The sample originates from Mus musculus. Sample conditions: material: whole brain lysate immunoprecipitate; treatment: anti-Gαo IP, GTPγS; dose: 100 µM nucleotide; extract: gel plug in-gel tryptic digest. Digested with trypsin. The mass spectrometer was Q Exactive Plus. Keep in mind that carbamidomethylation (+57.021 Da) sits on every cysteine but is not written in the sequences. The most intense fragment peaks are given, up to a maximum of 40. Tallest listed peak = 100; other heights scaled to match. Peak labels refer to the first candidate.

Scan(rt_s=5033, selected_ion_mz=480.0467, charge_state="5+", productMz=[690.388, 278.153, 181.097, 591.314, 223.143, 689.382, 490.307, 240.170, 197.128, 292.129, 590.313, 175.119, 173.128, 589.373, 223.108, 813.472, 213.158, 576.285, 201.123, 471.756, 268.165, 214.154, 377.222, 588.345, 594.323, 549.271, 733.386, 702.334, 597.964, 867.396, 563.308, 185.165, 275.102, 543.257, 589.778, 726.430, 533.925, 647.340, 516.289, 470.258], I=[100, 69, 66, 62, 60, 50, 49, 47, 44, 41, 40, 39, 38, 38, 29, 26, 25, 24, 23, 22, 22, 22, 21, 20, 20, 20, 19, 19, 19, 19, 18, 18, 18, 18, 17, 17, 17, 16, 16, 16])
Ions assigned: 275.102 b2-NH3, 278.153 y2, 292.129 b2, 377.222 y3, 490.307 y4, 563.308 y10 2+, 589.373 y5, 597.964 y15 3+, 726.430 y6, 813.472 y7
Possible identities: {"YQLSIHEREDSPQSHVLVMK": "good"}
Molecular formula: C104H166N30O33S
Taxon: Mus musculus
Measured neutral mass: 2395.197 Da
Order not fixed by the main ion series: Y1-Q2, L3-I5, H6-D10, S11-Q13, M19-K20